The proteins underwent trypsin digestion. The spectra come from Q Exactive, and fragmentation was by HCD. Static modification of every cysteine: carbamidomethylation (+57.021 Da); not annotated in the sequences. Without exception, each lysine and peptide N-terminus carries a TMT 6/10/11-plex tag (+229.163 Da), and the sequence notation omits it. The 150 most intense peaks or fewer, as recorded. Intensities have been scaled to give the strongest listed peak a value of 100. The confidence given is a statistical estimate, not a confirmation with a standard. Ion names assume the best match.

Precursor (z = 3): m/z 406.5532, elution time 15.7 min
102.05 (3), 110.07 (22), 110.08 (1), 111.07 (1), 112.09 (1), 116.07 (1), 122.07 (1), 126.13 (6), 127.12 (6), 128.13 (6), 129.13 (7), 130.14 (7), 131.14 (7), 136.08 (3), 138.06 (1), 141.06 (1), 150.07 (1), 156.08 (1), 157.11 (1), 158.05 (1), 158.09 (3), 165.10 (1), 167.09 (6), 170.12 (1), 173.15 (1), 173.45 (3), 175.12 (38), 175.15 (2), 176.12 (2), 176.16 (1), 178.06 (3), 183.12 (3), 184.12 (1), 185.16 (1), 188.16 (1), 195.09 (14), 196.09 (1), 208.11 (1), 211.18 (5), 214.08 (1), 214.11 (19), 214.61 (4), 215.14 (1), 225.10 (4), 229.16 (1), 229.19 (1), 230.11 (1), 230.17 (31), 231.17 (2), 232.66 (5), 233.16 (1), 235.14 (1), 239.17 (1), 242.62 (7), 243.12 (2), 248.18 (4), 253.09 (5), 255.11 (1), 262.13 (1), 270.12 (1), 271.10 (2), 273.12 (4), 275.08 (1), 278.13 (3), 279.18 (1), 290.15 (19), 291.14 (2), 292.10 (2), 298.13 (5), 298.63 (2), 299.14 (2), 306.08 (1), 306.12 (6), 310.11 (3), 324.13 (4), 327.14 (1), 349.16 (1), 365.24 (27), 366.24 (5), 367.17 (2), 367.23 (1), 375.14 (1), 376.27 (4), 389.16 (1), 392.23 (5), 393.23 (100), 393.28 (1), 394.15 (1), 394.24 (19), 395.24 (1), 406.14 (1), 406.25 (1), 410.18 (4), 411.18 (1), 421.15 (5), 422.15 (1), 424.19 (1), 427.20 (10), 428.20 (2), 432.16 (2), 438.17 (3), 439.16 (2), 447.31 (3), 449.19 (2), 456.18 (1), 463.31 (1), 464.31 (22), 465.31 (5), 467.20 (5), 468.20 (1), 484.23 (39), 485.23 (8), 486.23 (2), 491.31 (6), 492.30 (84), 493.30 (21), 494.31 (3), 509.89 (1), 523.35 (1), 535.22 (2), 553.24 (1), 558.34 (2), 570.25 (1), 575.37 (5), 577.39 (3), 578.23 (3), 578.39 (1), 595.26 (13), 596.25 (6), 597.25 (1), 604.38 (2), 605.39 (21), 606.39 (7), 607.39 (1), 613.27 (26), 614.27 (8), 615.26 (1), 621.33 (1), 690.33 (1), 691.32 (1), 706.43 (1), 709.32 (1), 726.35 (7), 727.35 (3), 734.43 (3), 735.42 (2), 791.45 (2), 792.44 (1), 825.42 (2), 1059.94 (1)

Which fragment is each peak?
175.12 [y_1 +R], 290.15 [y_2 +D], 427.20 [y_3 +H], 214.11 [y_3 2+], 484.23 [y_4 +G], 242.62 [y_4 2+], 613.27 [y_5 +E], 726.35 [y_6 +L], 825.42 [y_7 +V], 393.23 [b_1 +Y], 492.30 [b_2 +V], 605.39 [b_3 +L], 734.43 [b_4 +E], 791.45 [b_5 +G], 157.11 [y_1-H2O], 158.09 [y_1-NH3], 273.12 [y_2-NH3], 410.18 [y_3-NH3], 467.20 [y_4-NH3], 595.26 [y_5-H2O], 298.13 [y_5-H2O 2+], 709.32 [y_6-NH3], 365.24 [a_1], 464.31 [a_2], 577.39 [a_3], 706.43 [a_4], 167.09 [GH-CO internal], 195.09 [GH internal], 225.10 [HD-CO internal], 253.09 [HD internal], 306.12 [EGH-H2O internal], 310.11 [GHD internal], 324.13 [EGH internal], 439.16 [EGHD internal], 102.05 [E immonium], 110.07 [H immonium], 112.09 [R-NH3 immonium], 136.08 [Y immonium], 230.17 [tag ion], 126.13 [reporter ion], 127.12 [reporter ion], 128.13 [reporter ion], 129.13 [reporter ion], 130.14 [reporter ion], 131.14 [reporter ion], 111.07 [H immonium M+1], 196.09 [GH internal M+1], 214.61 [y_3 2+ M+1], 231.17 [tag ion M+1], 243.12 [y_4 2+ M+1], 298.63 [y_5-H2O 2+ M+1], 366.24 [a_1 M+1], 394.24 [b_1 M+1], 395.24 [b_1 M+2], 411.18 [y_3-NH3 M+1], 428.20 [y_3 M+1], 465.31 [a_2 M+1], 468.20 [y_4-NH3 M+1], 485.23 [y_4 M+1], 486.23 [y_4 M+2], 493.30 [b_2 M+1], 494.31 [b_2 M+2], 578.39 [a_3 M+1], 606.39 [b_3 M+1], 614.27 [y_5 M+1], 727.35 [y_6 M+1]

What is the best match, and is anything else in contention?
YVLEGHDR
Estimated confidence: secure, 99%